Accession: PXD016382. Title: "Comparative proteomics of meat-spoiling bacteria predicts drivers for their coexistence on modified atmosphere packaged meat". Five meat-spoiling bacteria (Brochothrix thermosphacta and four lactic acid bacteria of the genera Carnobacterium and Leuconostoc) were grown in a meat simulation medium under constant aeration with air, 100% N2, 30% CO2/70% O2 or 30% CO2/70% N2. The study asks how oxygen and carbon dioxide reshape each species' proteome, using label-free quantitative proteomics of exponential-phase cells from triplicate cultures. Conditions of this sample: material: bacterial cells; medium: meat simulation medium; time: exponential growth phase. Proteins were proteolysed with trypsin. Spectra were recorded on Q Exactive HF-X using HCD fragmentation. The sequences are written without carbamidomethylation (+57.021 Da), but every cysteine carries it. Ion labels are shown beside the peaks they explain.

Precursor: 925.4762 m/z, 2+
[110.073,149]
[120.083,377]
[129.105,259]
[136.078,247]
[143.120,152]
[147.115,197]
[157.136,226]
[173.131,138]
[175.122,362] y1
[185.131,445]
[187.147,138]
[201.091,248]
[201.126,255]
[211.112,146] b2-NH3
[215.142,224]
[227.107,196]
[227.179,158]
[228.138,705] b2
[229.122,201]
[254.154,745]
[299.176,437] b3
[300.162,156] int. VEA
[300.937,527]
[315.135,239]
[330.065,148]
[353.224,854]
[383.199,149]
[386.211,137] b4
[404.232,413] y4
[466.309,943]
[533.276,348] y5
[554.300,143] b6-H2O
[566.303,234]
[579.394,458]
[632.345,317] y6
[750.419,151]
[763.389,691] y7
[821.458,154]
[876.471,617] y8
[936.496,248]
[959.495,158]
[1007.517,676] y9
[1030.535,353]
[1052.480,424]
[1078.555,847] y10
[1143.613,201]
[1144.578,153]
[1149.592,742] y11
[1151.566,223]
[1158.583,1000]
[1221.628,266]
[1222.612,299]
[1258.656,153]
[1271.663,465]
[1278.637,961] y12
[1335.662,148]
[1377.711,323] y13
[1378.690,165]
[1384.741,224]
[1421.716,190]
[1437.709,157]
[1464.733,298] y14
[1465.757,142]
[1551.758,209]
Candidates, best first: {"LNASSVEAAMLMVEGTAR": "99%"}
Mods: none; Elemental formula: C76H132N22O27S2; Calculated mass: 1848.9074 Da; Share of listed intensity explained: 38%; Backbone bonds with an ion: 14 of 17; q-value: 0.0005